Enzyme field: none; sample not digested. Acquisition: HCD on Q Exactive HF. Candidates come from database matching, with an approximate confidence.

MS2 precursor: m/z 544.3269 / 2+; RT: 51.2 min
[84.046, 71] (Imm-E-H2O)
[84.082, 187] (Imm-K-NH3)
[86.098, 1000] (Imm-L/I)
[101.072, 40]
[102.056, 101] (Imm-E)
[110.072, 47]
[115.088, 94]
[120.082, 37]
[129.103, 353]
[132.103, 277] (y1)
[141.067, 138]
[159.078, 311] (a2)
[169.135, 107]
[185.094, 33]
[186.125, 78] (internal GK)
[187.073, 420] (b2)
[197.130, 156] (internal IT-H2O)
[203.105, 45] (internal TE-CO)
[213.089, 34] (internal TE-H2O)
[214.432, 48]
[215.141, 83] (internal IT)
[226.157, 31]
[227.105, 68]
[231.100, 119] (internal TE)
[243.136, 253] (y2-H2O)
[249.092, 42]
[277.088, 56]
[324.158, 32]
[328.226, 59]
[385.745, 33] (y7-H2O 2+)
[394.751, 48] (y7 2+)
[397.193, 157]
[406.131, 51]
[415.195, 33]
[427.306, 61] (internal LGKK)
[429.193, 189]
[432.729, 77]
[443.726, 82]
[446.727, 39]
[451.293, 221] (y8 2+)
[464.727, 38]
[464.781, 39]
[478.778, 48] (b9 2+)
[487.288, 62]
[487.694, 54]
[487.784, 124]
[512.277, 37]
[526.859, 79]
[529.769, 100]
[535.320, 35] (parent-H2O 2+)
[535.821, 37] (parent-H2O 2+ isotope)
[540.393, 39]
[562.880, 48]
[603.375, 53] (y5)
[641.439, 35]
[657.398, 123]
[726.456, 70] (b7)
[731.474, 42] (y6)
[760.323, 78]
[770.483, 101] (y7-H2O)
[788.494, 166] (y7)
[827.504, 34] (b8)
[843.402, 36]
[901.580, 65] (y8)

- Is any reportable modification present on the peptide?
  No modification to report.

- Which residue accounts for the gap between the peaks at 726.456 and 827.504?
  The interval measures 101.048 and matches threonine (T), residue mass 101.048.

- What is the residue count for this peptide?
  It has 10 residues.

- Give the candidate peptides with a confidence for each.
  {"GELGKKITEL": "confident"}

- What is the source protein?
  Uveal autoantigen with coiled-coil domains and ankyrin repeats (UACA, Q9BZF9), residues 699 to 708.

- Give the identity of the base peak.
  m/z 86.098 = Imm-L/I; the immonium ion of leucine or isoleucine.